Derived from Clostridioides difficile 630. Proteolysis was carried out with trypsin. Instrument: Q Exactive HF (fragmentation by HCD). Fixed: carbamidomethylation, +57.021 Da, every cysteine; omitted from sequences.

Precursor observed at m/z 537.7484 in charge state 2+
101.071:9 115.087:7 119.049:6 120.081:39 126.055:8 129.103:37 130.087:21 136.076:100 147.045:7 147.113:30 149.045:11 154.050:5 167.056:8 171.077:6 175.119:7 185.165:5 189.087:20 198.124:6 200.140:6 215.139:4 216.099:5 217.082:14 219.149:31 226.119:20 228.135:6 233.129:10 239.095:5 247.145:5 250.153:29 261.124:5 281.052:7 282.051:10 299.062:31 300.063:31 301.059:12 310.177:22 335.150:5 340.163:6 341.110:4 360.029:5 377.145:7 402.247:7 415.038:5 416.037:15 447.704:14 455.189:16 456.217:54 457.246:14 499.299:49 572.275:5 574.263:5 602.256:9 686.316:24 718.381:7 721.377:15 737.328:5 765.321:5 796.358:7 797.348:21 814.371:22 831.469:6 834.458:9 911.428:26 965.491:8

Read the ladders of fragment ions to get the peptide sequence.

The uncharged mass of the precursor at m/z 537.7484 (2+) is 1073.482 Da.

Reading the y ions from the C-terminus, with water plus a proton (19.018) as the start:
y1 147.113: +128.095 = K
y2 310.177: +163.064 = Y
y3 457.246: +147.069 = F
y4 572.275: +115.029 = D
y5 686.316: +114.041 = N
y6 814.371: +128.055 = Q
y7 911.428: +97.057 = P
End of the y ladder to MH+: 163.06 = Y

Reading from the N-terminal end, the b series starts at a proton (1.007):
b2 261.124: +260.117 = possibly L/I + M(+15.99), or P + Y
b? 765.321: +504.197 = an unresolved gap
Delta mass, final b ion to full peptide (MH+ minus water): 291.16 = possibly K + Y

So the match is YPQNDFYK, and its mass works out to 1073.482 Da.

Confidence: 0.99
Identified fragments:
136.076  imm(Y)
456.217  y7^2
120.081  imm(F)
129.103  y1-H2O
147.113  y1
911.428  y7
686.316  y5
310.177  y2
814.371  y6
797.348  y6-NH3
130.087  y1-NH3
226.119  int. PQ
455.189  int. PQND
457.246  y3
447.704  y7-NH3^2
233.129  a2
101.071  imm(Q)
602.256  int. PQNDF
377.145  int. NDF
796.358  y6-H2O
340.163  int. PQN
198.124  int. PQ-CO
572.275  y4
335.150  y5-NH3^2
737.328  a6
261.124  b2
765.321  b6